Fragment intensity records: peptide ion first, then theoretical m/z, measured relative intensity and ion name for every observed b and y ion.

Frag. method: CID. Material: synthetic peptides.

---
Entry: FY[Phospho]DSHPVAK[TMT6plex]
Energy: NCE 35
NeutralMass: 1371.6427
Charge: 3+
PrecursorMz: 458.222
masses: [322.221,447.313,730.223,613.294,434.266,491.780,643.434,376.276,506.132,414.142,546.381,391.105,365.615,499.194,273.694,463.676]
heights: [100,88,44,38,30,28,21,19,19,16,14,13,10,5,2,2]
ann: ["y4^2","y2","b5","y8^2","y6^2","y7^2","y4","y1","b3","b6^2","y3","b2","b5^2","b8^2","y3^2","b7^2"]

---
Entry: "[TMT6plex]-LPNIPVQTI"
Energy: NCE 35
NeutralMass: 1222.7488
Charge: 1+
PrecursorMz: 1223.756
masses: [667.434,881.509,991.614,557.329,863.555,1092.661,554.350,670.413,343.254,764.487]
heights: [100,74,33,32,31,28,24,6,4,3]
ann: ["b4","y8","b7","y5","b6","b8","b3","y6","b1","b5"]

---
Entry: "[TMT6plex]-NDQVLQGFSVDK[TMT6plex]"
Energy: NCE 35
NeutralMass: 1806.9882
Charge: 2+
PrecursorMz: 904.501
masses: [376.276,459.240,881.493,1432.727,686.367,1122.636,927.510,587.299,799.451,1349.763,677.403,1131.600,1009.552,491.303,824.472,984.531,1221.704,344.213,590.371,1218.632,1317.700,1464.790]
heights: [100,89,75,73,61,59,55,54,54,40,37,27,26,20,18,18,18,12,10,10,8,8]
ann: ["y1","b2","y6","b11","b4","y8","b6","b3","b5","y10","y4","b8","y7","y2","y5","b7","y9","b1","y3","b9","b10","y11"]

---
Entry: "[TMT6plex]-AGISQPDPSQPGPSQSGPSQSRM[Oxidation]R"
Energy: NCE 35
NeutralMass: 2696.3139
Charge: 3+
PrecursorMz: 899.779
masses: [686.403,471.313,558.345,358.229,301.207,575.275,744.355,1006.466,1210.627]
heights: [100,36,29,14,7,7,7,7,7]
ann: ["b5","b3","b4","b2","b1","y10^2","y14^2","y19^2","b10"]

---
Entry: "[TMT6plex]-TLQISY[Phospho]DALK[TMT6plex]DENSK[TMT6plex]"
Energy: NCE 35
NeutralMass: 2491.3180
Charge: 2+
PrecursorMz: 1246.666
masses: [1130.533,1362.799,706.393,1786.939,376.276,572.361,1201.570,821.420,685.445,1015.506,1081.561,1178.678,1671.912,1314.654,1807.888,463.308,958.495,444.302,772.477,1920.972,1291.762,577.351,893.973,1025.019,904.448,1059.032,1477.826,836.460,1720.856,1915.982,860.932]
heights: [100,74,45,41,30,22,21,20,17,15,15,13,13,10,10,9,9,8,8,8,7,6,6,5,4,4,4,3,3,2,1]
ann: ["b7","y8","y4","b11","y1","b3","b8","y5","b4","b6","y14^2","y6","b10","b9","y11","y2","b12^2","b2","b5","y12","y7","y3","b11^2","y13^2","y11^2","b14^2","y9","b10^2","y10","b12","y10^2"]

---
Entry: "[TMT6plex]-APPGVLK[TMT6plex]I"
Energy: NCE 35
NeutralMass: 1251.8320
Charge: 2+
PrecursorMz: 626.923
masses: [476.823,952.639,301.207,561.376,428.297,855.586,602.444,758.534,489.360,651.403,398.260,701.512,764.487,351.260]
heights: [100,58,27,15,10,10,8,7,6,3,2,2,2,1]
ann: ["y7^2","y7","b1","b7^2","y6^2","y6","y3","y5","y2","b5","b2","y4","b6","y4^2"]

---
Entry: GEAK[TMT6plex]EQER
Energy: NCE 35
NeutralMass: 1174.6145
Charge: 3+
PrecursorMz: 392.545
masses: [495.283,459.764,561.263,187.071,308.187,372.708,432.220,304.162,258.108,501.259,436.737,175.119,281.135,615.366,559.804]
heights: [100,31,29,22,21,15,15,12,10,9,8,6,4,2,1]
ann: ["y6^2","y5^2","y4","b2","b4^2","b5^2","y3","y2","b3","b7^2","b6^2","y1","y4^2","b4","y7^2"]

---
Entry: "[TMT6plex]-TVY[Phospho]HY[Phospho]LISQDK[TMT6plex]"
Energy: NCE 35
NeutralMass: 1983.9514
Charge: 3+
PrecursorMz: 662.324
masses: [706.393,583.748,640.290,527.206,376.276,619.361,491.303,819.477,805.349,1166.489,405.691,747.835,932.561,683.806,588.299,810.375,430.286,656.829,778.343,1053.405,331.218,827.878,353.700,673.316,310.184,410.242,466.784,1175.591,1279.573]
heights: [100,80,68,64,57,46,38,33,23,18,12,12,11,9,8,6,5,5,5,5,4,4,3,3,2,2,2,2,2]
ann: ["y4","b6^2","b7^2","b5^2","y1","y3","y2","y5","b10^2","b6","b4^2","b9^2","y6","b8^2","y7^2","b4","b2","y8^2","y9^2","b5","b1","y10^2","y4^2","b3","y3^2","y5^2","y6^2","y7","b7"]

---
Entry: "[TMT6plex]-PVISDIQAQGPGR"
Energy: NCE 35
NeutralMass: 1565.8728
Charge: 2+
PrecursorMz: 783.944
masses: [826.453,741.434,1028.512,426.291,1141.596,539.375,982.577,1181.673,941.480,1053.614,854.518,626.407,585.310,713.369,1238.694,1240.664,386.215,1392.768,514.273,329.193,327.223,514.760]
heights: [100,91,45,29,29,22,16,16,12,12,11,9,8,8,8,7,6,5,3,2,1,1]
ann: ["y8","b5","y10","b2","y11","b3","b7","b9","y9","b8","b6","b4","y6","y7","b10","y12","y4","b12","y5","y3","b1","y10^2"]

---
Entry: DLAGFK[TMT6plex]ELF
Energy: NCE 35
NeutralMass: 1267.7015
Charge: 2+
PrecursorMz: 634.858
masses: [552.319,495.777,520.803,765.471,969.561,861.503,504.245,485.284,990.546,279.170,408.213,229.118,300.155,357.177,912.539,1040.598,431.255,577.345,1103.630]
heights: [100,31,18,17,13,12,11,10,10,5,5,4,4,4,4,3,2,2,1]
ann: ["b8^2","b7^2","y7^2","y4","y6","b6","b5","y6^2","b7","y2","y3","b2","b3","b4","y5","y7","b6^2","y8^2","b8"]